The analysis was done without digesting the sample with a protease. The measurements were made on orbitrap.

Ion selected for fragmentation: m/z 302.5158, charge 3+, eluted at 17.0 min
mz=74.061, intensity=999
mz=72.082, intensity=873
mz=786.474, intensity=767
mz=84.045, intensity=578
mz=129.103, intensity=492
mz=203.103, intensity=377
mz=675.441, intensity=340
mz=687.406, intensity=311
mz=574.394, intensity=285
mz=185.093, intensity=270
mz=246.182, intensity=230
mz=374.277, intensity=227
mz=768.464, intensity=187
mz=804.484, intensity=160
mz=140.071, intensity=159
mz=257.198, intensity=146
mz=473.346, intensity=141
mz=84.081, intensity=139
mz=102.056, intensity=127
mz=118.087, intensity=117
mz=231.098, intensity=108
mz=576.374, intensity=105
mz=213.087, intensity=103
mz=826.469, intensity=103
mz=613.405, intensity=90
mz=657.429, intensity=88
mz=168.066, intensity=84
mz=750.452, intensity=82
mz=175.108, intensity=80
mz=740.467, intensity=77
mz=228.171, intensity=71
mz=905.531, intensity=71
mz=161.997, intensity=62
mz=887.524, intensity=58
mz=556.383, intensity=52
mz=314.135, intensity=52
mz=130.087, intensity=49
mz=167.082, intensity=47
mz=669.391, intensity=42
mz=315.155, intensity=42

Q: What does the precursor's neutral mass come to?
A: The expression (m/z − 1.00728) × 3 evaluates to 904.526 Da.

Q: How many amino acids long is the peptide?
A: Residue count: 8.

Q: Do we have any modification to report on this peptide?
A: No reportable modification.

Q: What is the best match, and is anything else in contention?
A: TETTVKKV
Confidence in the match: almost certain, 99%
Other candidates: none close

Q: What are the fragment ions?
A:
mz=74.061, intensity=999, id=a1
mz=72.082, intensity=873, id=imm V
mz=786.474, intensity=767, id=y7-H2O
mz=84.045, intensity=578, id=imm E-H2O
mz=129.103, intensity=492, id=?
mz=203.103, intensity=377, id=a2
mz=675.441, intensity=340, id=y6
mz=687.406, intensity=311, id=?
mz=574.394, intensity=285, id=y5
mz=185.093, intensity=270, id=?
mz=246.182, intensity=230, id=y2
mz=374.277, intensity=227, id=y3
mz=768.464, intensity=187, id=?
mz=804.484, intensity=160, id=y7
mz=140.071, intensity=159, id=?
mz=257.198, intensity=146, id=internal-KK
mz=473.346, intensity=141, id=y4
mz=84.081, intensity=139, id=imm K-NH3
mz=102.056, intensity=127, id=imm E
mz=118.087, intensity=117, id=y1
mz=231.098, intensity=108, id=b2
mz=576.374, intensity=105, id=?
mz=213.087, intensity=103, id=b2-H2O
mz=826.469, intensity=103, id=?
mz=613.405, intensity=90, id=?
mz=657.429, intensity=88, id=y6-H2O
mz=168.066, intensity=84, id=?
mz=750.452, intensity=82, id=?
mz=175.108, intensity=80, id=?
mz=740.467, intensity=77, id=?
mz=228.171, intensity=71, id=y2-H2O
mz=905.531, intensity=71, id=precursor
mz=161.997, intensity=62, id=?
mz=887.524, intensity=58, id=?
mz=556.383, intensity=52, id=y5-H2O
mz=314.135, intensity=52, id=b3-H2O
mz=130.087, intensity=49, id=?
mz=167.082, intensity=47, id=?
mz=669.391, intensity=42, id=?
mz=315.155, intensity=42, id=?

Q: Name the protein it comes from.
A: Catenin delta-1 (CTNND1, O60716), residues 137 to 144.

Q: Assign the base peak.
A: m/z 74.061 is labelled a1, which refers to the first residue (T), charge 1+, minus CO.

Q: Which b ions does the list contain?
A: b2.

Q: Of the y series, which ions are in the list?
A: y1, y2, y3, y4, y5, y6 and y7.